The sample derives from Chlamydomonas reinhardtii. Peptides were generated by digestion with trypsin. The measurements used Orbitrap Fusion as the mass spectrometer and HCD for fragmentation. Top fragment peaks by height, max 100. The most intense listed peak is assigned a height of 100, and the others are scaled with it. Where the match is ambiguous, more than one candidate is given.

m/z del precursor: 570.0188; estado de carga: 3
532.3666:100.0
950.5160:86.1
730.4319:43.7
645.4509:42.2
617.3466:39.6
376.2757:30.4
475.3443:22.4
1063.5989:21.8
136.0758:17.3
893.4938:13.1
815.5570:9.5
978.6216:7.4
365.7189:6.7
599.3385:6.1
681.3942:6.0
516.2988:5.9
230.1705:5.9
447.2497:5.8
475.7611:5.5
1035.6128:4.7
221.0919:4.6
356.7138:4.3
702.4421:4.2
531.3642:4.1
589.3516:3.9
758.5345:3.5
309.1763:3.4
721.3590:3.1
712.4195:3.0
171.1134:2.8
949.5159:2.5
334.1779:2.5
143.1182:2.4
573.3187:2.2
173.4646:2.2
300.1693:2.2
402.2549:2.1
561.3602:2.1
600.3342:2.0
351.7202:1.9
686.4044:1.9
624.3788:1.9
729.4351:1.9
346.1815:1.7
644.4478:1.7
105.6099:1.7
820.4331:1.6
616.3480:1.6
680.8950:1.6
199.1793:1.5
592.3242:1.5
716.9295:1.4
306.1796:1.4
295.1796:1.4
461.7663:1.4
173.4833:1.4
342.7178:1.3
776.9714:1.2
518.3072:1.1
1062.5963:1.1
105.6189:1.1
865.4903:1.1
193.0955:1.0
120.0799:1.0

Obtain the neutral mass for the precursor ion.
Result 1707.035 Da; calc: (m/z − 1.00728) × 3.

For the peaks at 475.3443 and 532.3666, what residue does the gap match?
A residue mass of 57.0215, that of glycine (G), matches the observed gap of 57.0223.

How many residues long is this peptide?
12 amino acid residues.

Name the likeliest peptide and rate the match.
[+229.1629]-TANTIYGIIGVK[+229.1629]
P(correct): 99%

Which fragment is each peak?
136.08  immonium Y
143.12  int(GI-CO)
171.11  int(GI)
193.10  int(YG-CO)
221.09  int(YG)
230.17  whole tag
334.18  int(IYG)
376.28  y(1)
402.25  b(2)
475.34  y(2)
516.30  b(3)
532.37  y(3)
589.35  a(4)
599.34  b(4)-H2O
617.35  b(4)
645.45  y(4)
712.42  b(5)-H2O
730.43  b(5)
758.53  y(5)
815.56  y(6)
893.49  b(6)
950.52  b(7)
978.62  y(7)
1063.60  b(8)
Likely interfering peptide: [+229.1629]-AFLVDK[+229.1629]DNVVEFVGNR/4 at m/z 570.82, with y(3) 346.18, b(3) 561.36, y(5) 592.32, y(6) 721.36, y(7) 820.43